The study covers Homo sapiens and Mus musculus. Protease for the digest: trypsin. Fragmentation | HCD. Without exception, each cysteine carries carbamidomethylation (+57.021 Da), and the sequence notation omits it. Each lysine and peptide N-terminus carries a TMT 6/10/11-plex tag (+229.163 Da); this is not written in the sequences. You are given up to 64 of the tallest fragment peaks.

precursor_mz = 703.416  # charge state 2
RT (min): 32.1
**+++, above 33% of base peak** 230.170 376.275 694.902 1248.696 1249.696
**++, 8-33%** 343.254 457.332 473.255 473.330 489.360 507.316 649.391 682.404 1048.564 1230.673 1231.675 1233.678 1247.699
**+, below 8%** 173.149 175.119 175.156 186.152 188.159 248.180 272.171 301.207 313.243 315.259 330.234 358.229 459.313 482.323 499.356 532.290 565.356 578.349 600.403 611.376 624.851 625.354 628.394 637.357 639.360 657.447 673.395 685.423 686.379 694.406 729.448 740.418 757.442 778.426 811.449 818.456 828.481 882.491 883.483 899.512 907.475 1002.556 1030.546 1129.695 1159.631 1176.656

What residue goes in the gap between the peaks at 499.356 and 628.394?
The interval measures 129.038 and matches glutamate (E), residue mass 129.043.

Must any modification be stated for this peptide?
The answer is no.

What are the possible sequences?
LREEAAMK (secure)

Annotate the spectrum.
- y1, 376.275
- y2, 507.316
- y3, 578.349
- y4, 649.391
- y5, 778.426
- y6, 907.475
- y7^2, 532.290
- b1, 343.254
- b2, 499.356
- b3, 628.394
- b4, 757.442
- b5, 828.481
- b6, 899.512
- b7, 1030.546
- b2-17, 482.323
- b3-17, 611.376
- b4-17, 740.418
- b5-17, 811.449
- b6-17, 882.491
- a1, 315.259
- a3, 600.403
- a4, 729.448
- a7, 1002.556
- parent-18^2, 694.406
- parent-17^2, 694.902
- tag ion, 230.170

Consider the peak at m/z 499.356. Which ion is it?
The peak at m/z 499.356 comes from b2, that is, the first 2 residues (LR), charge 1+.

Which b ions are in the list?
b1, b2, b3, b4, b5, b6 and b7.